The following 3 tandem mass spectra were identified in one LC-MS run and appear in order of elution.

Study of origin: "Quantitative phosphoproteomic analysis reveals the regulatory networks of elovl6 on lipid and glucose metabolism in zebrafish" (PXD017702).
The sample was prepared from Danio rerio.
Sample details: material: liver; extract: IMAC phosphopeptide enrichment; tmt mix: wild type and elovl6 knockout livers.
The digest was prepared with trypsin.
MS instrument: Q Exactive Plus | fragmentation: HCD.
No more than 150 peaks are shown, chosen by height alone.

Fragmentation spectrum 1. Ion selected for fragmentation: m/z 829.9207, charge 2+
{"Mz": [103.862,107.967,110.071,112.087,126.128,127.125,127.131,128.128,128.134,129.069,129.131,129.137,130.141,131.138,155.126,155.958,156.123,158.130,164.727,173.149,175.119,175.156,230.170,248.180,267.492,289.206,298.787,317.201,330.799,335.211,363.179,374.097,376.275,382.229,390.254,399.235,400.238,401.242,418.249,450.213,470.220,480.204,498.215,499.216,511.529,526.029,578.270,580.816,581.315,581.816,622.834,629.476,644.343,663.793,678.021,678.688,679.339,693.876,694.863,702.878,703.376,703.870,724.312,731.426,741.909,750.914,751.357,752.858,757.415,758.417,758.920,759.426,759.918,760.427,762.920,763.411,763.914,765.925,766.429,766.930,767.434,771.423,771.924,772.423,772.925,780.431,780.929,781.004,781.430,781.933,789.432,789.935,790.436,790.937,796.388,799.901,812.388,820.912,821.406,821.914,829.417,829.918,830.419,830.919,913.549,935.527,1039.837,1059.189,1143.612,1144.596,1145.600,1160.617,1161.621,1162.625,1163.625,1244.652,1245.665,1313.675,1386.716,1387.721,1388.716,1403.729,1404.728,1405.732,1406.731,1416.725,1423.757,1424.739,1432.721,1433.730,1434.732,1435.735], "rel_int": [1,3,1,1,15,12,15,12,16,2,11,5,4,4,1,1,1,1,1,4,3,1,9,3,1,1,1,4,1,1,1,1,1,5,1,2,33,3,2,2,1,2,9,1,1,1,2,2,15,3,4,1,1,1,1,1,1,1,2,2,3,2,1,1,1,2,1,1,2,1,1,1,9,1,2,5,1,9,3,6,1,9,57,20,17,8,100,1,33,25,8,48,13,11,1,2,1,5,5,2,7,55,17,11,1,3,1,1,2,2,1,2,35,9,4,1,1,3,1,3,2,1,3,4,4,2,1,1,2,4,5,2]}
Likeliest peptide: (tmt)-ST(ph)PEK(tmt)QSGMR [0.99]
Peak annotations:
parent-H3PO4++ 780.929
parent++ 829.918
y8 1161.621
b2-H3PO4 400.238
parent-H3PO4++ isotope 781.430
parent-H3PO4++ 2nd isotope 781.933
parent++ isotope 830.419
reporter 128.134
reporter 126.128
reporter 127.131
y8++ 581.315
reporter 127.125
reporter 128.128
reporter 129.131
parent++ 2nd isotope 830.919
whole tag 230.170
b2 498.215
y8 isotope 1162.625
reporter 129.137
parent-H2O++ 820.912
reporter 130.141
y8 2nd isotope 1163.625
reporter 131.138
y9-H3PO4++ 622.834
b1 317.201
y1 175.119
y8++ isotope 581.816
b2-H3PO4 isotope 401.242
y6 935.527
y8-NH3 1144.596
y5 578.270
y4 450.213
y8-H2O 1143.612
b2-H2O 480.204
b4 724.312
imm R-NH3 112.087
y8-NH3 isotope 1145.600
y9-H3PO4 1244.652
b9-H3PO4++ 693.876
y3 363.179
y9-H3PO4 isotope 1245.665
a2 470.220
a1 289.206
b2 isotope 499.216

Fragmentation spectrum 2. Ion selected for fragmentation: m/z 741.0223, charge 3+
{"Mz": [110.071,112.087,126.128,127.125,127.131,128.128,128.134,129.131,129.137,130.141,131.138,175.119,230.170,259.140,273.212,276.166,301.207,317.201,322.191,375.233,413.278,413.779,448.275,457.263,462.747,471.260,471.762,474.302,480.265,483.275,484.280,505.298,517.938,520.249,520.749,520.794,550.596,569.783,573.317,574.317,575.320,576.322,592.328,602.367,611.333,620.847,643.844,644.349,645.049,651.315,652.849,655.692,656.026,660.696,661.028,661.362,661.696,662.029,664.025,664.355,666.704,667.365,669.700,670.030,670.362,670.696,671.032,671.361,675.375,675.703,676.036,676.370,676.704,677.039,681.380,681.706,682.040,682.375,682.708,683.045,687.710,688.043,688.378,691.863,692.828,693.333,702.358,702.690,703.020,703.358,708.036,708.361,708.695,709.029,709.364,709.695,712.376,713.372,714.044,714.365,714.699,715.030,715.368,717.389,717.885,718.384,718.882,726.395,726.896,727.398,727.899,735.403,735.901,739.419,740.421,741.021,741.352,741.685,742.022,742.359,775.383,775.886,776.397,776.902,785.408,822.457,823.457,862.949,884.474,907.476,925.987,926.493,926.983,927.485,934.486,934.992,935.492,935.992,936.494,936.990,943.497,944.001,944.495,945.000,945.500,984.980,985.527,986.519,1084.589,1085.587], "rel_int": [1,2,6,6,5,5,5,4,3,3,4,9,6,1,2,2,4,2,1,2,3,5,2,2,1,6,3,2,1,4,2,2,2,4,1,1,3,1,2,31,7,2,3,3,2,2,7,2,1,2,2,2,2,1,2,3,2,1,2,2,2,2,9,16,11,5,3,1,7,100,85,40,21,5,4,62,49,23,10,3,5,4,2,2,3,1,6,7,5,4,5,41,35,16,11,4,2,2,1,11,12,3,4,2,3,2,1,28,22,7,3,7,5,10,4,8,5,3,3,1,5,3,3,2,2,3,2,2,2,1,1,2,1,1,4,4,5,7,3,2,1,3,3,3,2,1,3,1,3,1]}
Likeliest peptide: (tmt)-AFGS(ph)PNRVYT(ph)HQVVTR [0.99]
Peak annotations:
parent-H3PO4+++ 708.361
parent-H3PO4+++ isotope 708.695
b4-H3PO4 574.317
y12-H3PO4++ 726.395
y12-H3PO4++ isotope 726.896
parent-H3PO4+++ 2nd isotope 709.029
parent-H3PO4+++ 3rd isotope 709.364
y6 739.419
y1 175.119
parent+++ 741.021
y12-H3PO4++ 2nd isotope 727.398
b4-H3PO4 isotope 575.320
reporter 127.125
reporter 126.128
b7-H3PO4++ 471.260
whole tag 230.170
reporter 128.128
reporter 127.131
parent+++ isotope 741.352
reporter 128.134
y12++ 775.383
b1 301.207
reporter 129.131
y6 isotope 740.421
reporter 131.138
b7++ 520.249
y12++ isotope 775.886
y8-H3PO4 985.527
parent+++ 2nd isotope 741.685
reporter 129.137
b7-H3PO4++ isotope 471.762
b10-H3PO4++ 692.828
parent+++ 3rd isotope 742.022
y7-H3PO4 822.457
reporter 130.141
y5 602.367
y9-H3PO4 1084.589
y12-H3PO4++ 3rd isotope 727.899
a1 273.212
y2 276.166
b6-H3PO4 785.408
b4-H3PO4 2nd isotope 576.322
b3 505.298
y3 375.233
y4 474.302
imm R-NH3 112.087
b9++ 651.315
y7-H3PO4 isotope 823.457
b2 448.275
y10-H3PO4++ 620.847
b10-H3PO4++ isotope 693.333
imm H 110.071
y9-H3PO4 isotope 1085.587
b7++ isotope 520.749
y2-NH3 259.140
b8++ 569.783
b8-H3PO4++ 520.794

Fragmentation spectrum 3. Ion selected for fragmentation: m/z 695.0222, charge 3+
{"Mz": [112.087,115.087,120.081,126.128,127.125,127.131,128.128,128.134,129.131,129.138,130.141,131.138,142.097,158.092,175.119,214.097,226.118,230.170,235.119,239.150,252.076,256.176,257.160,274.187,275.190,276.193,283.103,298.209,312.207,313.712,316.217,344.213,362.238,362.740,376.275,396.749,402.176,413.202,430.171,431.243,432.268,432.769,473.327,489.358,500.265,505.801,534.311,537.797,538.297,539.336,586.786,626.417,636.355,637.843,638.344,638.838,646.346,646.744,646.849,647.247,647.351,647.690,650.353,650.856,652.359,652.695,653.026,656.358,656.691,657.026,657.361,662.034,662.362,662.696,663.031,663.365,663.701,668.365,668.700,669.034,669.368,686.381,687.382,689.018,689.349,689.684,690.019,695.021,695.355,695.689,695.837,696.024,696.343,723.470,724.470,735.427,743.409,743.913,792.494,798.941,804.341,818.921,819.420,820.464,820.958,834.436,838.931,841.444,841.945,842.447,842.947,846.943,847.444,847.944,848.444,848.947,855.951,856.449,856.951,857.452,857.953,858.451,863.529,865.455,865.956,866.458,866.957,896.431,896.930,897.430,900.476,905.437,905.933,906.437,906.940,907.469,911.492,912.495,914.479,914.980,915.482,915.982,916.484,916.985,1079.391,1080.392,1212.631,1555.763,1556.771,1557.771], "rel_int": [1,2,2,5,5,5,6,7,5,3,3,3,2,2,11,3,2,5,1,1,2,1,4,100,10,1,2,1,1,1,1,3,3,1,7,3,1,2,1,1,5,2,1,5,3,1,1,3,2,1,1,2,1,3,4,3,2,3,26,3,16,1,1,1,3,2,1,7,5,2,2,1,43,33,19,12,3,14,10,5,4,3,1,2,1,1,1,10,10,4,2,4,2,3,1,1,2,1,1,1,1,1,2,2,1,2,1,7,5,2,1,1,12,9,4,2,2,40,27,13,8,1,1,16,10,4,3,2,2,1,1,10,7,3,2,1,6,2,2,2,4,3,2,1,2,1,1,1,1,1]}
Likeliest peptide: (tmt)-NSS(ph)FTAVRPQPVTDVR [0.90]
Peak annotations:
y2 274.187
parent-H3PO4+++ 662.362
b14-H3PO4++ 856.449
parent-H3PO4+++ isotope 662.696
b14-H3PO4++ isotope 856.951
parent-H3PO4+++ 2nd isotope 663.031
y6-H2O 668.365
b14-H3PO4++ 2nd isotope 857.452
parent-H3PO4+++ 3rd isotope 663.365
y1 175.119
b14++ 905.437
y2 isotope 275.190
parent+++ 695.021
parent+++ isotope 695.355
b14-H3PO4++ 3rd isotope 857.953
b14++ isotope 905.933
reporter 128.134
y8 911.492
reporter 128.128
whole tag 230.170
reporter 126.128
reporter 127.125
reporter 129.131
reporter 127.131
y6-H2O isotope 669.368
parent+++ 2nd isotope 695.689
parent+++ 3rd isotope 696.024
y2-NH3 257.160
b14++ 2nd isotope 906.437
reporter 129.138
b1 344.213
reporter 130.141
reporter 131.138
b3-H3PO4 500.265
y6 686.381
b8-H3PO4++ 537.797
y8 isotope 912.495
b14-H2O++ 896.431
y13++ 743.409
y1-NH3 158.092
b14++ 3rd isotope 906.940
b14-H2O++ isotope 896.930
imm F 120.081
PQ internal 226.118
b8-H3PO4++ isotope 538.297
parent-H2O+++ 689.018
b6-H3PO4 819.420
PVTD internal 413.202
imm R-NH3 112.087
b14-H2O++ 2nd isotope 897.430
b13-H3PO4++ 798.941
parent-H2O+++ isotope 689.349
y2 2nd isotope 276.193
y13++ isotope 743.913
a1 316.217
b10-H3PO4++ 650.353
b2 431.243
y2-H2O 256.176
b10-H3PO4++ isotope 650.856
parent-H2O+++ 3rd isotope 690.019
parent-H2O+++ 2nd isotope 689.684
y6 isotope 687.382
b8++ 586.786